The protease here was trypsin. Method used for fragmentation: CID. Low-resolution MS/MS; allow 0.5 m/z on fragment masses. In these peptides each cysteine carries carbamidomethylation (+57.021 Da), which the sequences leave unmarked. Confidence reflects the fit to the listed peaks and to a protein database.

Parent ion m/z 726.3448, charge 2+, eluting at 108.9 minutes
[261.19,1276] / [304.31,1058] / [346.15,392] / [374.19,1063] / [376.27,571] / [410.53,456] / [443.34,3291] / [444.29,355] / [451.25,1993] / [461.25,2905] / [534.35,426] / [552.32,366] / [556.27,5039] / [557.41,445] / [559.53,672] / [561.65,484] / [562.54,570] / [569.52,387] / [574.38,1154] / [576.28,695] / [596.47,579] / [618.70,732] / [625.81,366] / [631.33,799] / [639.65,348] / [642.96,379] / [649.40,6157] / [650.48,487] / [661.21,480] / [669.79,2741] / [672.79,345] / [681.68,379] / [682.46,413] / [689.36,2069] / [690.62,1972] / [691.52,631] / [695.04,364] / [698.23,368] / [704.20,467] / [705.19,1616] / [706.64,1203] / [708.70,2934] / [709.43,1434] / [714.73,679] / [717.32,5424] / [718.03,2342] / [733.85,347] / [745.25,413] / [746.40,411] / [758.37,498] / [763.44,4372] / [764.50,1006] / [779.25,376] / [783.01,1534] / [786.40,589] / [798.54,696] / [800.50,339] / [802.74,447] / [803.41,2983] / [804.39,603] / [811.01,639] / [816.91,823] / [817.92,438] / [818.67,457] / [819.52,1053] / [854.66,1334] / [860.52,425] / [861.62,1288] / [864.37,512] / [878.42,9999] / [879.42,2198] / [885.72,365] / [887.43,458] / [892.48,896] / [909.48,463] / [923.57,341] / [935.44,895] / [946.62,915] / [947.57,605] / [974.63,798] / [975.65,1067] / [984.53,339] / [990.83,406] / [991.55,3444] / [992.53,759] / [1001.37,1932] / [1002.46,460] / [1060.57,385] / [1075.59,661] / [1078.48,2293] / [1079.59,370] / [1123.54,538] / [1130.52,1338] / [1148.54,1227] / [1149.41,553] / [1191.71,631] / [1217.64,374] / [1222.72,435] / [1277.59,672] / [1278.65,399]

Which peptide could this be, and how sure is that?
[+42.0106]-AM[+15.9949]LSLDNPTFER, very strong

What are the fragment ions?
261.19: b2, 304.31: y2, 346.15: a3, 374.19: b3, 443.34: b4-H2O, 444.29: b4-H2O iso1, 451.25: y3, 461.25: b4, 534.35: y4-H2O, 552.32: y4, 556.27: b5-H2O, 557.41: b5-H2O iso1, 574.38: b5, 631.33: y5-H2O, 649.40: y5, 650.48: y5 iso1, 669.79: y11++, 689.36: b6, 717.32: prec-H2O++, 763.44: y6, 764.50: y6 iso1, 786.40: b7-NH3, 803.41: b7, 804.39: b7 iso1, 860.52: y7-H2O, 878.42: y7, 879.42: y7 iso1, 984.53: b9-NH3, 991.55: y8, 992.53: y8 iso1, 1001.37: b9, 1002.46: b9 iso1, 1060.57: y9-H2O, 1078.48: y9, 1079.59: y9 iso1, 1130.52: b10-H2O, 1148.54: b10, 1149.41: b10 iso1, 1191.71: y10, 1277.59: b11, 1278.65: b11 iso1

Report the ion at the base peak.
m/z 878.42 is identified as y7, representing the last 7 residues (DNPTFER), charge 1+.